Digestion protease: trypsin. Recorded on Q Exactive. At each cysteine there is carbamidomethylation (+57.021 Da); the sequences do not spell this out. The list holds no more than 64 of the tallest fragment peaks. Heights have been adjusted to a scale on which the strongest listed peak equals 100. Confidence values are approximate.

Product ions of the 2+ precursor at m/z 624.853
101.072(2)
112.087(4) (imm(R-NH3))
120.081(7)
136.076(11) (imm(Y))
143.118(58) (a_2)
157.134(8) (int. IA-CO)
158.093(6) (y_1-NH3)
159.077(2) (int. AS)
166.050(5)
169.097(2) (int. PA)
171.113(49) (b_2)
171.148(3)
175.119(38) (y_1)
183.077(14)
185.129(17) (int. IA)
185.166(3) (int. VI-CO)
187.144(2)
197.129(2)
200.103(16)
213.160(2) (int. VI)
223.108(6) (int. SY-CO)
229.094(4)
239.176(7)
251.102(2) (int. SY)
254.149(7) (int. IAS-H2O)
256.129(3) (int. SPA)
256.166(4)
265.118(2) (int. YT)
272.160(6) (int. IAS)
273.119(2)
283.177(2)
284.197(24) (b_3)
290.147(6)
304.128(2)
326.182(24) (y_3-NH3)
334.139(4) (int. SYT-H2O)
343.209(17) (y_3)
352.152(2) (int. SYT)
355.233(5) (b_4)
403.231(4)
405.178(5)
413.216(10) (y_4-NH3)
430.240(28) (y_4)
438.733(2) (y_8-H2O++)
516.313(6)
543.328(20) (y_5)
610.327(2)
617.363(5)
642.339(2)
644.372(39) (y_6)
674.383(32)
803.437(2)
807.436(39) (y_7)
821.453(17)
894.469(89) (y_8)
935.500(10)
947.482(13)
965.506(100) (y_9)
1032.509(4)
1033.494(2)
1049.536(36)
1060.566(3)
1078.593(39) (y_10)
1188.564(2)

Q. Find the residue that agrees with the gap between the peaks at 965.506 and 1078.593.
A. Delta = 113.087; match: leucine or isoleucine (L/I) (residue mass 113.084).

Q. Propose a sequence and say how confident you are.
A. AVIASYTLSPAR
Reliability: near certain
Alternatives: none

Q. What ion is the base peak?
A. The ion observed at m/z 965.506 is y_9. It represents the last 9 residues (ASYTLSPAR), charge 1+.

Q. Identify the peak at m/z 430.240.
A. m/z 430.240 is y_4: the last 4 residues (SPAR), charge 1+.